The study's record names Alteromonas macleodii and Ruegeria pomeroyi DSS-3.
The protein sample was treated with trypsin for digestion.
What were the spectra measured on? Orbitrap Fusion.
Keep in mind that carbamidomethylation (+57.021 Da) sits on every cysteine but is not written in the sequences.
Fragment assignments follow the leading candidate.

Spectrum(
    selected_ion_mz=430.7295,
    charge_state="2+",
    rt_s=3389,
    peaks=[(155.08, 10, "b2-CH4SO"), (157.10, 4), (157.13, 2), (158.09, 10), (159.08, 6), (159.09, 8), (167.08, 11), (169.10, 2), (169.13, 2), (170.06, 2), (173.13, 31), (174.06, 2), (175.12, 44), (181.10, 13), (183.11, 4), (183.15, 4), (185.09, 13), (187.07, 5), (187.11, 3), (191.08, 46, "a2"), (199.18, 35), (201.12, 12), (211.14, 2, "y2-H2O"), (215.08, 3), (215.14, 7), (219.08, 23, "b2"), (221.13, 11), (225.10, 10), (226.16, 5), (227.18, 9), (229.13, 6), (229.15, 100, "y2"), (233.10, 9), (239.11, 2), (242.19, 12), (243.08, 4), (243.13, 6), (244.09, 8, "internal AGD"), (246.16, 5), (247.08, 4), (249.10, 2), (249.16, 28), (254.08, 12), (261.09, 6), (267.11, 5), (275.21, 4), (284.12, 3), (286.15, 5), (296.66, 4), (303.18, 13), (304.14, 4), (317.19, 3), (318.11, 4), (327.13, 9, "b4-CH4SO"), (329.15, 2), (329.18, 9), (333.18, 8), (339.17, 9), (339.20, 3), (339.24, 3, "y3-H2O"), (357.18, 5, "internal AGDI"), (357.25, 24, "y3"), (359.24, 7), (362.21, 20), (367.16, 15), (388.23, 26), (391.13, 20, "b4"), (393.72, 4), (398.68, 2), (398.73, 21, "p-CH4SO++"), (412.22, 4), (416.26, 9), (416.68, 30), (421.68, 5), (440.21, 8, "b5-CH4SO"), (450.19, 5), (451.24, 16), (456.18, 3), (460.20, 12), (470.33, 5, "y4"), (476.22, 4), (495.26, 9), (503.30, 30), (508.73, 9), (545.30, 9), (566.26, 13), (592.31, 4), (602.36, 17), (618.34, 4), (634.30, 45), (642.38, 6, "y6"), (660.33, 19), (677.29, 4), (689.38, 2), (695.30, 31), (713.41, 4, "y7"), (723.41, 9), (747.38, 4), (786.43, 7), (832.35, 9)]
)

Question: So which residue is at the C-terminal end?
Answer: Leucine or isoleucine, i.e. L/I.

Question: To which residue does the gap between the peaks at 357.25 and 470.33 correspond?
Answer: gap=113.08; residue=leucine or isoleucine (L/I); residue mass=113.08

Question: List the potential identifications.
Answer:
  M(ox)AGDIKPL	99%